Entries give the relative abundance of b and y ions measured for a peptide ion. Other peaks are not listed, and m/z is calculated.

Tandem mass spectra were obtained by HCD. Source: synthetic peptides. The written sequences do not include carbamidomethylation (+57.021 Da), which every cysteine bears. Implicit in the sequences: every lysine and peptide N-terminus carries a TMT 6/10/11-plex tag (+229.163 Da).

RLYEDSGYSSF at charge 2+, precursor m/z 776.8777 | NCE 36
```
453.748 100% <b5++>
1050.542 73% <b7>
166.086 62% <y1>
906.488 60% <b5>
525.775 49% <b7++>
253.118 42% <y2>
607.306 29% <b8++>
650.822 21% <b9++>
497.264 17% <b6++>
1213.605 17% <b8>
791.461 16% <b4>
386.271 12% <b1>
993.520 12% <b6>
694.338 9% <b10++>
1300.637 6% <b9>
340.150 3% <y3>
```

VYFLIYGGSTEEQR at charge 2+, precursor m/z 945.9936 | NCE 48
```
329.239 100% <b1>
492.302 70% <b2>
639.370 46% <b3>
175.119 41% <y1>
303.178 34% <y2>
752.454 21% <b4>
432.220 9% <y3>
865.539 5% <b5>
561.263 3% <y4>
863.385 3% <y8>
1026.449 3% <y9>
662.310 2% <y5>
1139.533 2% <y10>
749.342 1% <y6>
806.364 1% <y7>
1252.617 1% <y11>
```

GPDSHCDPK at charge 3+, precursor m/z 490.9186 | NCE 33
```
473.328 100% <y2>
499.714 54% <b7++>
499.271 47% <b3>
376.276 43% <y1>
586.303 31% <b4>
486.742 29% <y6++>
362.185 24% <b5++>
748.386 19% <y4>
588.355 11% <y3>
723.362 11% <b5>
442.200 10% <b6++>
237.168 6% <y2++>
443.226 6% <y5++>
```

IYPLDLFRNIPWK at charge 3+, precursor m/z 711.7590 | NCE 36
```
651.898 100% <y8++>
659.408 82% <y3>
831.481 64% <b5>
343.254 59% <b1>
814.480 45% <y11++>
896.011 41% <y12++>
376.276 36% <y1>
506.318 36% <b2>
595.356 18% <y7++>
944.565 18% <b6>
624.371 14% <b8++>
681.393 14% <b9++>
886.535 14% <y5>
562.355 9% <y2>
772.492 9% <y4>
1091.634 9% <b7>
330.208 5% <y3++>
716.454 5% <b4>
737.935 5% <b10++>
```

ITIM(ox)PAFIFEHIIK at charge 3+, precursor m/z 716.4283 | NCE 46
```
489.360 100% <y2>
557.386 76% <b3>
376.276 74% <y1>
704.421 53% <b4>
444.302 45% <b2>
602.444 44% <y3>
343.254 26% <b1>
739.503 15% <y4>
872.511 8% <b6>
370.255 7% <y4++>
868.545 5% <y5>
1015.614 5% <y6>
1019.580 5% <b7>
1128.698 1% <y7>
```

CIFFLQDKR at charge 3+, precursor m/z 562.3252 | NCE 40
```
266.692 100% <y2++>
650.353 54% <b3>
503.285 44% <b2>
390.201 38% <b1>
797.422 36% <b4>
175.119 30% <y1>
532.377 20% <y2>
1153.591 19% <b7>
910.506 12% <b5>
1035.615 9% <y6>
648.387 8% <y8++>
888.546 8% <y5>
1182.683 8% <y7>
591.845 7% <y7++>
775.462 4% <y4>
1038.564 4% <b6>
324.206 3% <y3++>
518.311 3% <y6++>
647.404 3% <y3>
1295.767 3% <y8>
388.235 2% <y4++>
444.777 2% <y5++>
```

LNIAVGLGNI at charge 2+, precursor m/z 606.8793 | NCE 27
```
740.487 100% <b5>
797.508 100% <b6>
641.418 66% <b4>
910.592 50% <b7>
967.614 38% <b8>
246.145 23% <y2>
303.166 18% <y3>
570.381 17% <b3>
473.272 15% <y5>
1081.657 14% <b9>
572.340 9% <y6>
132.102 4% <y1>
```

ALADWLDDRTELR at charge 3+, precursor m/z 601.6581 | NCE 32
```
395.214 100% <y6++>
758.386 53% <b11++>
288.203 51% <y2>
337.701 33% <y5++>
600.355 27% <b4>
1014.546 20% <b7>
175.119 15% <y1>
786.435 11% <b5>
814.928 10% <b12++>
1129.573 5% <b8>
518.293 4% <y4>
452.728 3% <y7++>
643.341 3% <b9++>
509.270 2% <y8++>
693.864 2% <b10++>
899.519 2% <b6>
417.246 1% <y3>
```